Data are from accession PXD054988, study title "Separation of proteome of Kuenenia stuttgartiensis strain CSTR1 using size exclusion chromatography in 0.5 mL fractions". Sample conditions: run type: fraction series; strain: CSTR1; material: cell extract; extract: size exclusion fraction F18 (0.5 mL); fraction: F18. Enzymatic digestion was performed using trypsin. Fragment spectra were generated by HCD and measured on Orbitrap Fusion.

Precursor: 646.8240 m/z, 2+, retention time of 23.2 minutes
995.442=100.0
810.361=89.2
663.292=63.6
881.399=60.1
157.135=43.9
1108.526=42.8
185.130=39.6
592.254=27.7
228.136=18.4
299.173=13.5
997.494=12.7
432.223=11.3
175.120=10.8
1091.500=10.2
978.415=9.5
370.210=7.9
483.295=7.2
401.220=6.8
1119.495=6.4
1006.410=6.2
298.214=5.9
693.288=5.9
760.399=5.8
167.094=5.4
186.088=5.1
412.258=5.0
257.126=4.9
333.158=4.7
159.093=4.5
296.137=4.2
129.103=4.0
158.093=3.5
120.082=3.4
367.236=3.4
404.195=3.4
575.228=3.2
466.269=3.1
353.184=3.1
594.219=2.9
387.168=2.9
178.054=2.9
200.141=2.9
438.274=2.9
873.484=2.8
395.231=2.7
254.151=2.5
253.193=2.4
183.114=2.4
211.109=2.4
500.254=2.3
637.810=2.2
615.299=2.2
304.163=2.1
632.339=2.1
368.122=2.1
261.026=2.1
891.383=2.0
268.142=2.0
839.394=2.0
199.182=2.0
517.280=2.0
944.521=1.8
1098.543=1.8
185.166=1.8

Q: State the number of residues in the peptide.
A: A total of 12 residues.

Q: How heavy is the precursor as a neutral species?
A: 1291.633 Da, which is the difference m/z − 1.00728 multiplied by 2.

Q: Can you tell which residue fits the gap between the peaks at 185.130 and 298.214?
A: The spacing of 113.084 matches leucine or isoleucine (L/I), whose residue mass is 113.084.

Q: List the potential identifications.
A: AIINAFAC[Carbamidomethyl]GAER, 99%

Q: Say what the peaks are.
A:
F immonium 120.082
a2+ 157.135
y1-NH3+ 158.093
y1+ 175.120
b2+ 185.130
internal NA 186.088
internal IN-CO 200.141
internal IN 228.136
b3+ 298.214
internal INA 299.173
y2+ 304.163
internal NAF 333.158
b4-NH3+ 395.231
internal NAFA 404.195
b4+ 412.258
y4+ 432.223
b5-NH3+ 466.269
b5+ 483.295
y5-NH3+ 575.228
y5+ 592.254
y6+ 663.292
y7+ 810.361
y8+ 881.399
y9-NH3+ 978.415
y9+ 995.442
y10-NH3+ 1091.500
y10+ 1108.526
Another precursor seems to contribute: HDDPEVWNAIQEEAKR (3+, m/z 646.31): b3+ 368.122, b5+ 594.219, y5+ 632.339, b6+ 693.288, y6+ 760.399, y7+ 873.484, y8+ 944.521